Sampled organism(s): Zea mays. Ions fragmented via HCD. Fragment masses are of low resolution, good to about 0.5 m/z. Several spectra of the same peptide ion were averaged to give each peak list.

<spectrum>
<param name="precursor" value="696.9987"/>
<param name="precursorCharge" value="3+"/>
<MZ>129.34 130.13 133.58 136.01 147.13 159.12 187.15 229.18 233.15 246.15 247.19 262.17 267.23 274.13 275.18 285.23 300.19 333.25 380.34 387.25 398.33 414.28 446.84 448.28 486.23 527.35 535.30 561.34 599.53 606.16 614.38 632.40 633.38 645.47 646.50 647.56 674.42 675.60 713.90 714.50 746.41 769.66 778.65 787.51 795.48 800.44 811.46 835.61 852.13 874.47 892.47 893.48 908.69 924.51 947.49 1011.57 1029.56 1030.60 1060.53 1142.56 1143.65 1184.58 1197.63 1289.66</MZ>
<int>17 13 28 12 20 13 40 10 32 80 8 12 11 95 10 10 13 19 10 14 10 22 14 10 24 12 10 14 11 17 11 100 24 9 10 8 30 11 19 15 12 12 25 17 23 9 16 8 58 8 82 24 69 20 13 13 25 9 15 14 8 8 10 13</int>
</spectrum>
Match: SWLFEHFLHPYPSDADK
How sure: 99%
Mods: none
Backbone bonds with an ion: 15 of 16
Identified fragments:
136.01	imm. Y
147.13	y(1)
159.12	imm. W
246.15	a(2)
262.17	y(2)
274.13	b(2)
333.25	y(3)
387.25	b(3)
398.33	y(7)(2+)
446.84	y(8)(2+)
448.28	y(4)
535.30	y(5)
599.53	b(9)(2+)
606.16	y(15)(3+)
614.38	y(6)-18
632.40	y(6)
633.38	y(6) M+1
645.47	y(11)(2+)
713.90	y(12)(2+)
778.65	y(13)(2+)
795.48	y(7)
800.44	b(6)
852.13	y(14)(2+)
874.47	y(8)-18
892.47	y(8)
893.48	y(8) M+1
908.69	y(15)(2+)
947.49	b(7)
1011.57	y(9)-18
1029.56	y(9)
1030.60	y(9) M+1
1060.53	b(8)
1142.56	y(10)
1143.65	y(10) M+1
1197.63	b(9)
1289.66	y(11)